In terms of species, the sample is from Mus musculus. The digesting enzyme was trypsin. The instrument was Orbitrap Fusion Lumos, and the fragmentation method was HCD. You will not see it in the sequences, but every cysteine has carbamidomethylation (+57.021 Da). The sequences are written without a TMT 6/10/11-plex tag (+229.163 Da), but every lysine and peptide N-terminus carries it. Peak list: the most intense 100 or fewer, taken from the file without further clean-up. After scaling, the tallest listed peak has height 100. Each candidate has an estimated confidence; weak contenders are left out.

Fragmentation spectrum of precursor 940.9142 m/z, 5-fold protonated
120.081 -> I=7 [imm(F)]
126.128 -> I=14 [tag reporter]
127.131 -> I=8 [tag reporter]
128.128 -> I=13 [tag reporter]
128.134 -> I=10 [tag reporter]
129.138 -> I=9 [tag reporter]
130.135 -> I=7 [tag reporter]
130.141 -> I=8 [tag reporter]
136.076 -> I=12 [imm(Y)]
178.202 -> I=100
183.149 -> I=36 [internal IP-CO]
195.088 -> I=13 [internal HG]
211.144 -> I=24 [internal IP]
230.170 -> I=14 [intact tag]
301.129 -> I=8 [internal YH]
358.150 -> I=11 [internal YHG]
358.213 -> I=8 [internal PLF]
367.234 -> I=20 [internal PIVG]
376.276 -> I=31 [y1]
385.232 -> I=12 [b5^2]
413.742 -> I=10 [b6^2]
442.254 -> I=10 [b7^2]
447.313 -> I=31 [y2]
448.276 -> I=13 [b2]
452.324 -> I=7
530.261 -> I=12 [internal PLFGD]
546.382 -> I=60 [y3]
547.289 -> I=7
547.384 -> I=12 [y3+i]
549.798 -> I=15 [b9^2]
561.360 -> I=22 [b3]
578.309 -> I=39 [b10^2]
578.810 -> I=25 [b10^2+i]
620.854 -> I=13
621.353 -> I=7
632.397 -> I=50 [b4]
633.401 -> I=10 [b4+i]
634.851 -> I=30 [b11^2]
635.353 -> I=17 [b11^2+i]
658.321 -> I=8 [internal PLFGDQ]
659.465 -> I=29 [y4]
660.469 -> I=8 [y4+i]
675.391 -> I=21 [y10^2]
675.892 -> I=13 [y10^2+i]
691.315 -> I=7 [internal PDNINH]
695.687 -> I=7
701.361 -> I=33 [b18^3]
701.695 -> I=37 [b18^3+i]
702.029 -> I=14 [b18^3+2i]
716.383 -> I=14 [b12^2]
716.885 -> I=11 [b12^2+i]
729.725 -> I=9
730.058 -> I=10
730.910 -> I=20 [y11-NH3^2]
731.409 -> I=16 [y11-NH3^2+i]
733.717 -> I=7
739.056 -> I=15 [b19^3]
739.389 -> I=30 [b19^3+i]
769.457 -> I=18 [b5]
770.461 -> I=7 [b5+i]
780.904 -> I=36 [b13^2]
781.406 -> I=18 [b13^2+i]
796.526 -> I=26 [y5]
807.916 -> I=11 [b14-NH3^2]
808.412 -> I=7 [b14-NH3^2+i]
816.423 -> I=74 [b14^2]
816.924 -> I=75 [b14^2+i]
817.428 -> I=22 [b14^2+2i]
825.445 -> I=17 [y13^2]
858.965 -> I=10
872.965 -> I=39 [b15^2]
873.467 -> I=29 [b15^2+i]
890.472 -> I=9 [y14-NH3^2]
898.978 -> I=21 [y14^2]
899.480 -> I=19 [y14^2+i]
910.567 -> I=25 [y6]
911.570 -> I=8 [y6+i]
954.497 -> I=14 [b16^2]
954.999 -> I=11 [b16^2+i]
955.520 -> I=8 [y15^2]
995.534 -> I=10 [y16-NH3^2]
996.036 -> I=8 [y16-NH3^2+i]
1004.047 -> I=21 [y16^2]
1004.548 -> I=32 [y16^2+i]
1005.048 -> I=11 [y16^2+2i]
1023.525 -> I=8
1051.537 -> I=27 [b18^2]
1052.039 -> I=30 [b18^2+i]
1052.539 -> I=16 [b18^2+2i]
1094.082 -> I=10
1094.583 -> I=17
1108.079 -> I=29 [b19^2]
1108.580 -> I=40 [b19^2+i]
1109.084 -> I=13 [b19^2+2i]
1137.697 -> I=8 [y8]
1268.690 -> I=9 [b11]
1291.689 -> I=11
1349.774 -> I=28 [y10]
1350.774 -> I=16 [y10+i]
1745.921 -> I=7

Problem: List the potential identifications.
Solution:
#1 AFIAHGGTNGIYEAIYHGIPIVGIPLFGDQPDNINHIVAK | 0.99

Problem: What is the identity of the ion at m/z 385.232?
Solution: At m/z 385.232 the ion is b5^2, which denotes the first 5 residues (AFIAH), charge 2+.

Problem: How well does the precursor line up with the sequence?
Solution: By calculation the m/z is 940.9137, which means an error of +0.5 ppm.